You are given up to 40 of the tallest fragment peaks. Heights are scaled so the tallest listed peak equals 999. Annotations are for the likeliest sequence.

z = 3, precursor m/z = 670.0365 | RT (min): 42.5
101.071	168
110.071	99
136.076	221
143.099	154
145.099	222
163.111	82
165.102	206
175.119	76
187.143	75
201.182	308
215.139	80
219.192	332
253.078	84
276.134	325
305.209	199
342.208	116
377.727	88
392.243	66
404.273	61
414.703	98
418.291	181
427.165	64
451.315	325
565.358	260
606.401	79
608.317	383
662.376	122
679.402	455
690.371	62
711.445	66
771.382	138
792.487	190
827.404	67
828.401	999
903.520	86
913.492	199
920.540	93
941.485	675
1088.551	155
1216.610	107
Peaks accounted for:
m/z 451.315: y1
m/z 565.358: y2
m/z 679.402: y3
m/z 792.487: y4
m/z 920.540: y5
m/z 392.243: b1
m/z 608.317: b3
m/z 771.382: b4
m/z 828.401: b5
m/z 941.485: b6
m/z 1088.551: b7
m/z 1216.610: b8
m/z 662.376: y3-NH3
m/z 903.520: y5-NH3
m/z 913.492: a6
m/z 276.134: internal-FQ
m/z 101.071: immonium Q
m/z 136.076: immonium Y
m/z 305.209: intact tag
Best candidate: (+304.21)-STDYGIFQINNK(+304.21)
Match probability: 99%
Other contenders: n/a
Formula: C76[13C]14H142N22[15N]2O27

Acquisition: This one is from Penaeus vannamei. Conditions of this sample: material: hepatopancreas; treatment: white spot syndrome virus infection; time: 12 h post infection. Proteins were cut into peptides with trypsin. The instrument was Q Exactive HF.